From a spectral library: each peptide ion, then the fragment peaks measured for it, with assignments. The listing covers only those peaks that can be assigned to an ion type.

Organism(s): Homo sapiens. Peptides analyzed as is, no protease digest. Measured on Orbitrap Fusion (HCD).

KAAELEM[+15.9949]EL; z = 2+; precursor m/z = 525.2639
84.044 = 31 (imm E-H2O) / 84.081 = 57 (imm K-NH3) /
86.096 = 100 (imm L/I) / 102.055 = 28 (imm E) /
132.102 = 45 (y1) / 243.134 = 38 (y2-H2O) /
261.145 = 11 (y2) / 277.085 = 13 (EM[+15.9949] internal) /
395.195 = 10 (b7++) / 400.219 = 13 (b4) /
408.180 = 10 (y3) / 459.717 = 37 (b8++) /
493.264 = 17 (precursor-CH4SO++) / 513.304 = 26 (b5) /
516.259 = 24 (precursor-H2O++) / 642.345 = 32 (b6) /
789.383 = 38 (b7) / 918.424 = 59 (b8)
Confidence: very strong, 99%

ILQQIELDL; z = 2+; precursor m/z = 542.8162
84.044 = 10 (imm E-H2O) / 86.096 = 100 (imm L/I) /
88.039 = 6 (imm D) / 101.071 = 12 (imm Q) /
102.055 = 7 (imm E) / 132.102 = 53 (y1) /
199.181 = 9 (a2) / 215.139 = 7 (IE-CO internal) /
225.124 = 7 (IE-H2O internal) / 227.176 = 8 (b2) /
229.118 = 24 (y2-H2O) / 242.150 = 11 (LQ internal) /
243.134 = 10 (IE internal) / 247.129 = 46 (y2) /
257.125 = 14 (QQ internal) / 340.150 = 6 (ELD-H2O internal) /
355.234 = 13 (b3) / 358.161 = 6 (ELD internal) /
360.213 = 13 (y3) / 370.209 = 11 (LQQ internal) /
471.246 = 6 (y4-H2O) / 483.293 = 22 (b4) /
489.256 = 20 (y4) / 568.382 = 5 (a5) /
579.351 = 5 (b5-NH3) / 596.378 = 33 (b5) /
602.341 = 5 (y5) / 725.419 = 34 (b6) /
838.503 = 23 (b7) / 953.530 = 36 (b8)
Confidence: very strong, 99%

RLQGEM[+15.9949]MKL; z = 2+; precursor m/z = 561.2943
84.081 = 100 (imm K-NH3) / 86.097 = 22 (imm L/I) /
104.053 = 22 (imm M) / 112.087 = 9 (imm R-NH3) /
243.172 = 10 (y2-NH3) / 260.198 = 20 (y2) /
270.194 = 7 (b2) / 398.254 = 18 (b3) /
455.274 = 8 (b4) / 529.300 = 53 (precursor-CH4SO++) /
552.291 = 9 (precursor-H2O++) / 552.787 = 9 (precursor-NH3++) /
556.324 = 27 (a5) / 567.293 = 16 (b5-NH3) /
584.319 = 78 (b5) / 667.357 = 33 (b6-CH4SO) /
731.356 = 38 (b6) / 798.397 = 40 (b7-CH4SO) /
834.401 = 51 (a7) / 862.396 = 72 (b7)
Confidence: very strong, 98%